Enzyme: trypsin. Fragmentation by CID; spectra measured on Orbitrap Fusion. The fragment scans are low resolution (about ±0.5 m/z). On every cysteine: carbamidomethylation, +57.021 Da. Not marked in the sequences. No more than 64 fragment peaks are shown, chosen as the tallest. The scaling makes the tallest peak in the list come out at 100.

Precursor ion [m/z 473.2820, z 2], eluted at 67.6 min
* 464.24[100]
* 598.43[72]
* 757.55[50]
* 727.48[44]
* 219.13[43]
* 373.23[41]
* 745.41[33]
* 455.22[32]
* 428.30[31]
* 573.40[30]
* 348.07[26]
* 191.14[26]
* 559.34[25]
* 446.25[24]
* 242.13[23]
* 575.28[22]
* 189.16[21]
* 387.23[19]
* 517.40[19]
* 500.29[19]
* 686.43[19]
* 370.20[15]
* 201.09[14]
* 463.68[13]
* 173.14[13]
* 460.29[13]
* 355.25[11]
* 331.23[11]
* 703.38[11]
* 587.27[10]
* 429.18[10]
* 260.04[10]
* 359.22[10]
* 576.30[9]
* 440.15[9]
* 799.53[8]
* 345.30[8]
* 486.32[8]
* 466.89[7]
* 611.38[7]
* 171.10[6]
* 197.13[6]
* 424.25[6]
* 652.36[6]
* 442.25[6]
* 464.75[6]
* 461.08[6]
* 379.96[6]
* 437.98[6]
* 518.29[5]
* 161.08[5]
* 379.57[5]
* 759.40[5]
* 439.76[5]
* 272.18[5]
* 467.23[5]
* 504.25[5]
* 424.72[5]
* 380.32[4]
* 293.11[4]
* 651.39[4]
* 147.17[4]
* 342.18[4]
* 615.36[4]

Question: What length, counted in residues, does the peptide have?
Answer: Peptide length = 9 residues.

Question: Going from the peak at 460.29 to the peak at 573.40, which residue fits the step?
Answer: A residue mass of 113.08, that of leucine or isoleucine (L/I), matches the observed gap of 113.11.

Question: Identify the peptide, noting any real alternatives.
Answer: STALIEALK
How sure: confident
Not ruled out: -

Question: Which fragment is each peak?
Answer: y1+ 147.17, a2+ 161.08, b2-H2O+ 171.10, b2+ 189.16, b3-H2O+ 242.13, b3+ 260.04, y3+ 331.23, a4+ 345.30, b4-H2O+ 355.25, b4+ 373.23, y4-H2O+ 442.25, y4+ 460.29, parent-H2O++ 464.24, b5+ 486.32, y5+ 573.40, b6+ 615.36, b7+ or y6+ 686.43, y7+ 757.55, b8+ 799.53

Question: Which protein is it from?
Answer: DJ-1/PfpI domain-containing protein (AB1Y20_009206, A0AB34K010), residues 316 to 324.

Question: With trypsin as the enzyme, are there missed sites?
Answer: Zero.